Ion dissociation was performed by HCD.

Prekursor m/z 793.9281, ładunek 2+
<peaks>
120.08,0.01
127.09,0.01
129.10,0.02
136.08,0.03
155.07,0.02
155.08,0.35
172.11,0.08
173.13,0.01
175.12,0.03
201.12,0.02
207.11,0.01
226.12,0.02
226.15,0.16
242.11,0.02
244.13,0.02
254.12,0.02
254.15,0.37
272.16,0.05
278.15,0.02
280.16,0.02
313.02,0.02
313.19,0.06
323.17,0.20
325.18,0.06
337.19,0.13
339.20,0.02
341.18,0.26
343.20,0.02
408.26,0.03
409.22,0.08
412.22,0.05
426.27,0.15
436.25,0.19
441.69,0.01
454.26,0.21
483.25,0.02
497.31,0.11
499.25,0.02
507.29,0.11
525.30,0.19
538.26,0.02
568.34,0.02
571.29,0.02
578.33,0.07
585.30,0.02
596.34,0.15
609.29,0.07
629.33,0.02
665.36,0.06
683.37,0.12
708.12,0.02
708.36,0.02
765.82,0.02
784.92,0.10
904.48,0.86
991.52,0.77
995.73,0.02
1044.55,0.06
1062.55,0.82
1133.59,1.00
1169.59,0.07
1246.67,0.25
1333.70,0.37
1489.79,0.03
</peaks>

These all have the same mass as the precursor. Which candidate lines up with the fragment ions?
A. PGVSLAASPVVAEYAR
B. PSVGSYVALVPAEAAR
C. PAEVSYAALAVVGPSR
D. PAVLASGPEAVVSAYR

A
Matched b and y ions by option: 19 for A, 4 for B, 2 for C and 5 for D.

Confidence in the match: 99%
Fragment matches: a2 = 127.09, Y immonium = 136.08, b2 = 155.08, internal-SL-CO = 173.13, y1 = 175.12, internal-SL = 201.12, internal-GVS-H2O = 226.12, a3 = 226.15, internal-GVS = 244.13, b3 = 254.15, internal-SLA = 272.16, a4 = 313.19, b4-H2O = 323.17, b4 = 341.18, internal-SLAA = 343.20, y3 = 409.22, a5 = 426.27, b5-H2O = 436.25, b5 = 454.26, a6 = 497.31, b6-H2O = 507.29, b6 = 525.30, y4 = 538.26, a7 = 568.34, b7-H2O = 578.33, b7 = 596.34, y5 = 609.29, b8-H2O = 665.36, b8 = 683.37, y6 = 708.36, prec-H2O(2+) = 784.92, y8 = 904.48, y9 = 991.52, y10-H2O = 1044.55, y10 = 1062.55, y11 = 1133.59, y12 = 1246.67, y13 = 1333.70, y15 = 1489.79